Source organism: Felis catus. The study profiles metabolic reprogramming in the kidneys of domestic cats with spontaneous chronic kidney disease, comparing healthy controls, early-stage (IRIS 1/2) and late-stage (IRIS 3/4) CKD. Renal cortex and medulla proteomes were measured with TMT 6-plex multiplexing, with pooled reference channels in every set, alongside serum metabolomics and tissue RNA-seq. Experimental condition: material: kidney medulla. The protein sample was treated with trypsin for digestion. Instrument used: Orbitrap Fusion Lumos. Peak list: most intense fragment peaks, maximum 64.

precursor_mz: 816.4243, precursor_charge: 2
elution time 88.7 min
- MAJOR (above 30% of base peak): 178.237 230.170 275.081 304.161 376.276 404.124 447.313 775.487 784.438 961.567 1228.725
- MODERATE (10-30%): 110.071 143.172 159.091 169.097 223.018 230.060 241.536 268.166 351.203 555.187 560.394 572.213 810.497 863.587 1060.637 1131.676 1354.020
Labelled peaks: 159.091 immonium W, 169.097 int. PA, 230.170 cleaved tag, 268.166 int. PAV, 275.081 b2, 376.276 y1, 404.124 b3, 447.313 y2, 555.187 b5-NH3, 560.394 y3, 572.213 b5, 775.487 y5, 961.567 y6, 1060.637 y7, 1131.676 y8, 1228.725 y9
Interpretation: C(cam)NEPAVWSQLAK(tmt)
ID confidence: secure
Theoretical neutral mass: 1630.8340 Da
Error: +0.0 ppm
Intensity explained: 70%
Bonds covered: 9 of 11
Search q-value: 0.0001
Protein: Clathrin heavy chain (CLTC, A0ABI7Z5T9)
Location: 1102-1113
Organism: Felis catus
Neutral mass: 1630.834 Da